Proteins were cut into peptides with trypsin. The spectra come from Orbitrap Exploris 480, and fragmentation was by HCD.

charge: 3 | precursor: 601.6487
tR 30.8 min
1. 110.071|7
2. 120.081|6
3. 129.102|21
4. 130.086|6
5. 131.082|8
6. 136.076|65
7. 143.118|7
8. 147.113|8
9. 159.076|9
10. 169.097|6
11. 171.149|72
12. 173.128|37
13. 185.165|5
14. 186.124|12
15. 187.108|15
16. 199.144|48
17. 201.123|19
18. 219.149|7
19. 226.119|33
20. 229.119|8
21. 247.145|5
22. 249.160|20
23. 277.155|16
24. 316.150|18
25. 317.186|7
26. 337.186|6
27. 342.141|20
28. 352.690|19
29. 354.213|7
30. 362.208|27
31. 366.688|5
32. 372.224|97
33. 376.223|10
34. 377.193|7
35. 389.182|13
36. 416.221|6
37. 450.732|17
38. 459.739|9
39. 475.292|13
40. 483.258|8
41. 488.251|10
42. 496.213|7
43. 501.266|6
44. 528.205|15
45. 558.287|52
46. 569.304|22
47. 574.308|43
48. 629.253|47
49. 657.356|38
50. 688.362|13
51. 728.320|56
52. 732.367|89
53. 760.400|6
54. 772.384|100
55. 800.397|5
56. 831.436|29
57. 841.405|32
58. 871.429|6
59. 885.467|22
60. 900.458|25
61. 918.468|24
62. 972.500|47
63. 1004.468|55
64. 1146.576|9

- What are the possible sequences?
  ASGKPAGYVSIDVGEPQK
ID confidence: 0.99

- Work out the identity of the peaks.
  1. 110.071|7 [unknown]
2. 120.081|6 [unknown]
3. 129.102|21 [y1-H2O]
4. 130.086|6 [y1-NH3]
5. 131.082|8 [a2]
6. 136.076|65 [Y immonium]
7. 143.118|7 [unknown]
8. 147.113|8 [y1]
9. 159.076|9 [b2]
10. 169.097|6 [internal PA]
11. 171.149|72 [unknown]
12. 173.128|37 [internal SI-CO]
13. 185.165|5 [unknown]
14. 186.124|12 [internal GK]
15. 187.108|15 [internal VS]
16. 199.144|48 [unknown]
17. 201.123|19 [internal SI]
18. 219.149|7 [unknown]
19. 226.119|33 [internal PQ]
20. 229.119|8 [internal ID]
21. 247.145|5 [unknown]
22. 249.160|20 [unknown]
23. 277.155|16 [unknown]
24. 316.150|18 [internal SID]
25. 317.186|7 [unknown]
26. 337.186|6 [unknown]
27. 342.141|20 [unknown]
28. 352.690|19 [unknown]
29. 354.213|7 [y3-H2O]
30. 362.208|27 [unknown]
31. 366.688|5 [b8²⁺]
32. 372.224|97 [y3]
33. 376.223|10 [unknown]
34. 377.193|7 [unknown]
35. 389.182|13 [internal PAGY]
36. 416.221|6 [b9²⁺]
37. 450.732|17 [b10-H2O²⁺]
38. 459.739|9 [b10²⁺]
39. 475.292|13 [unknown]
40. 483.258|8 [y4-H2O]
41. 488.251|10 [internal PAGYV]
42. 496.213|7 [unknown]
43. 501.266|6 [y4]
44. 528.205|15 [unknown]
45. 558.287|52 [y5]
46. 569.304|22 [b7]
47. 574.308|43 [unknown]
48. 629.253|47 [unknown]
49. 657.356|38 [y6]
50. 688.362|13 [unknown]
51. 728.320|56 [unknown]
52. 732.367|89 [b8]
53. 760.400|6 [unknown]
54. 772.384|100 [y7]
55. 800.397|5 [unknown]
56. 831.436|29 [b9]
57. 841.405|32 [unknown]
58. 871.429|6 [unknown]
59. 885.467|22 [y8]
60. 900.458|25 [b10-H2O]
61. 918.468|24 [b10]
62. 972.500|47 [y9]
63. 1004.468|55 [unknown]
64. 1146.576|9 [b12]

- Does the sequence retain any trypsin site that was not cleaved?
  No.

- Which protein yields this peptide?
  Peptide ABC transporter substrate-binding protein (ScoT_20480, A0A5B8DQ59, Streptomyces albidoflavus), residues 35 to 52; it is shared, with other genes numbering 3.

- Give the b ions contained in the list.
  b2, b7, b8, b9, b10 and b12.

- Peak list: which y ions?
  y1, y3, y4, y5, y6, y7, y8 and y9.